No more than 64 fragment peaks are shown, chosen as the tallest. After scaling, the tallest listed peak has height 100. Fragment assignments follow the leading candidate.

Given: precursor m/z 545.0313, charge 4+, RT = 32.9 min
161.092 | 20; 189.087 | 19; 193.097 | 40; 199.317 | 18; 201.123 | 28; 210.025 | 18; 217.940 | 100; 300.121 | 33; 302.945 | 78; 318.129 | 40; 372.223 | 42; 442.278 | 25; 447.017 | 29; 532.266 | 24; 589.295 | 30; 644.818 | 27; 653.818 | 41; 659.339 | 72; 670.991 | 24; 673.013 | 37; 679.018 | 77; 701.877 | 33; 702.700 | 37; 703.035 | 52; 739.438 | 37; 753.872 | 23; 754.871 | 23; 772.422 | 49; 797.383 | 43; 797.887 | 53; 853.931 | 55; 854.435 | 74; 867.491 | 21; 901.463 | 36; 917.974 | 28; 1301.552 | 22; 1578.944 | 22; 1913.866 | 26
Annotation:
* 532.27 = y9++
* 589.30 = y10++ +N
* 653.82 = y11++ +E
* 753.87 = y13++ +SL
* 797.38 = y14++ +S
* 853.93 = y15++ +L
* 917.97 = y16++ +K
* 679.02 = y18+++ +AE
* 702.70 = y19+++ +A
* 644.82 = b13++
* 703.04 = y19+++ 13C
* 797.89 = y14++ 13C
* 854.44 = y15++ 13C
Candidate: AAAEKLSSLENSSNKNEKEK
Estimated confidence: secure, 99%
Modifications: none | Molecular formula: C89H153N27O36 | Calculated monoisotopic mass: 2176.0972 Da | Precursor error: -0.5 ppm | Matched intensity: 39% | Cleavages seen: 10 of 19 | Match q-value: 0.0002 | Protein match: Methylcytosine dioxygenase TET2 (TET2, Q6N021) | Position in protein: 1474-1493 | Order not shown by the fragments: A3-E4, S8-L9, N14-K20

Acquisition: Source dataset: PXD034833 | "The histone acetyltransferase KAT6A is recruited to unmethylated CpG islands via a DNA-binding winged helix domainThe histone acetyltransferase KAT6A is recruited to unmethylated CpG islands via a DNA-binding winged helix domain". organism=Homo sapiens. Conditions of this sample: strain: HEK293; material: cells; extract: FLAG immunoprecipitation. Enzyme used for proteolysis: trypsin. Data were collected with HCD fragmentation on Q Exactive HF.